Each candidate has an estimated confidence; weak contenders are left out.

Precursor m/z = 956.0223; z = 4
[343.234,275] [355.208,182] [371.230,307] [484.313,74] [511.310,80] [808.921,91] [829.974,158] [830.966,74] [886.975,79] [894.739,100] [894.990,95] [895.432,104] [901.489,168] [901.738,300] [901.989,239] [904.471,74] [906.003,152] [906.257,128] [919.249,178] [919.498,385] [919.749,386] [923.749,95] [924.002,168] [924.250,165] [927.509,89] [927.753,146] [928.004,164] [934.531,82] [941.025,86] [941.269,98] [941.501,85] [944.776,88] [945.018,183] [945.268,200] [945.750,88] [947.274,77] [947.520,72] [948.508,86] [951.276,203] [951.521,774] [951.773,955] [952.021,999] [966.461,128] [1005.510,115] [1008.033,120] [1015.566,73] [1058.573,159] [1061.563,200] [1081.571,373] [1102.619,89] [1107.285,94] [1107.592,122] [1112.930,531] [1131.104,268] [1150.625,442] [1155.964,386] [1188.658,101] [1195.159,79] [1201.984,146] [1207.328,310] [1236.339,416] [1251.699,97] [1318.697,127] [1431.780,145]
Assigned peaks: 952.021 is parent-NH3 4+ iso2; 951.773 is parent-NH3 4+ iso1; 951.521 is parent-NH3 4+; 1112.930 is y28 3+; 1150.625 is y29 3+; 1236.339 is y32 3+; 1081.571 is y18 2+; 1207.328 is y31 3+; 371.230 is b4; 343.234 is a4; 1131.104 is y19 2+; 951.276 is parent-H2O 4+; 928.004 is y32 4+ iso2; 1058.573 is y27 3+; 829.974 is b15 2+; 927.753 is y32 4+ iso1; 1431.780 is b13; 1318.697 is b12; 1008.033 is y17 2+; 1005.510 is y8; 1251.699 is y21 2+; 894.990 is b16-NH3 2+; 927.509 is y32 4+; 511.310 is y4; 886.975 is y15 2+; 1195.159 is y20 2+; 904.471 is y7; 484.313 is b5; 1015.566 is y26 3+
ID: ISGLIYEETRGVLKVFLENVIRDAVTYTEHAKR via the M+1 peak
Confidence: highly likely
Mods: none
Intensity explained: 59%
Protein: Histone H4 (H4C1, P62805)
Neutral mass: 3820.060 Da (M+1 peak)
Order not shown by the fragments: G3-L4, E8-V12, L17-E18, N19-V25, Y27-E29, H30-R33

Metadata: The material is from Homo sapiens. Conditions of this sample: material: lung tissue; clinical group: lung adenocarcinoma tumor; method: nanoLC-MS/MS, Q Exactive Plus, data-dependent, label-free. Proteins were subjected to digestion with trypsin. Fragmented by HCD.